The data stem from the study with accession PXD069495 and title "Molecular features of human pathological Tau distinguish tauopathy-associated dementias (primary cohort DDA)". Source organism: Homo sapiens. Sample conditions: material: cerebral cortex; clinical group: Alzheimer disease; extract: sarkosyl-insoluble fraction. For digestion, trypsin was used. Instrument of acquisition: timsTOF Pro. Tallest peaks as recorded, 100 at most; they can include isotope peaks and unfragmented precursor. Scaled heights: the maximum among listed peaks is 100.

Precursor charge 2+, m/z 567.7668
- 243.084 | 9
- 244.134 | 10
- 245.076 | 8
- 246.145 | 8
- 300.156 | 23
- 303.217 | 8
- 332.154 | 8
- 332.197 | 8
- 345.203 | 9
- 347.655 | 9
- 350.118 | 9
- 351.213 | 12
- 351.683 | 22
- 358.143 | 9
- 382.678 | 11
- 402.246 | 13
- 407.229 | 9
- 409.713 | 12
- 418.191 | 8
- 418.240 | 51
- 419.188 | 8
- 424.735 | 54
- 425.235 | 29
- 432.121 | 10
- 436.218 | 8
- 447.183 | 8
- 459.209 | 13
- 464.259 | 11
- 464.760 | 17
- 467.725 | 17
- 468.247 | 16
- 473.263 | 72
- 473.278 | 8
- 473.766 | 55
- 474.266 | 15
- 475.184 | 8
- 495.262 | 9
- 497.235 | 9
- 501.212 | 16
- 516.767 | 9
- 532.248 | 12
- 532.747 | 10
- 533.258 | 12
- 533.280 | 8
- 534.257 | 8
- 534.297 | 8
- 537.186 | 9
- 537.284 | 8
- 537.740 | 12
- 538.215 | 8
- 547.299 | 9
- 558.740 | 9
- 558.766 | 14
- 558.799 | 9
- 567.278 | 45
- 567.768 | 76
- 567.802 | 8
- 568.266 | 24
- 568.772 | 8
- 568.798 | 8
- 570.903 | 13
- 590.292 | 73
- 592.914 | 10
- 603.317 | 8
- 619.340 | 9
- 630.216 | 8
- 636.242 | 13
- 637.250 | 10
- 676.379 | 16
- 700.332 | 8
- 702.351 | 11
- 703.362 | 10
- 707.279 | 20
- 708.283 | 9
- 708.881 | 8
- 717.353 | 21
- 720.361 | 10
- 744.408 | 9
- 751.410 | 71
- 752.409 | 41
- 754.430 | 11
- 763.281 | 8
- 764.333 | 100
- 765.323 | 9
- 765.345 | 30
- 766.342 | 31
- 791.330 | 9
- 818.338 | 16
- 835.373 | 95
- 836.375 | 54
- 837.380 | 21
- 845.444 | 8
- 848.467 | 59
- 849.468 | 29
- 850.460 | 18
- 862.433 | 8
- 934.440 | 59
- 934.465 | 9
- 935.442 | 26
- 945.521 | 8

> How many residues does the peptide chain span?
10 amino acid residues.

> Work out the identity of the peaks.
303.22 = y2; 418.24 = y3; 533.26 = y4; 590.29 = y5; 764.33 = y6; 382.68 = y6++; 835.37 = y7; 418.19 = y7++; 934.44 = y8; 467.73 = y8++; 532.25 = y9++; 300.16 = b3; 818.34 = y7-NH3; 459.21 = y8-NH3++; 558.77 = precursor-H2O++; 567.77 = precursor++; 532.75 = y9++ 13C; 534.26 = y4 13C; 568.27 = precursor++ 13C; 568.77 = precursor++ 13C2; 836.38 = y7 13C; 837.38 = y7 13C2; 935.44 = y8 13C

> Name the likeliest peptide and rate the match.
AEVAC[+71.0371]GDDRK
Estimated confidence: secure, 99%

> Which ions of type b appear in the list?
b3.

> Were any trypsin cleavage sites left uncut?
It contains 1, located after R9.

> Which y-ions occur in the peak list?
y2, y3, y4, y5, y6, y7, y8 and y9.

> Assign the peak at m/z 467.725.
The signal at m/z 467.725 corresponds to y8++, namely the last 8 residues (VACGDDRK), charge 2+.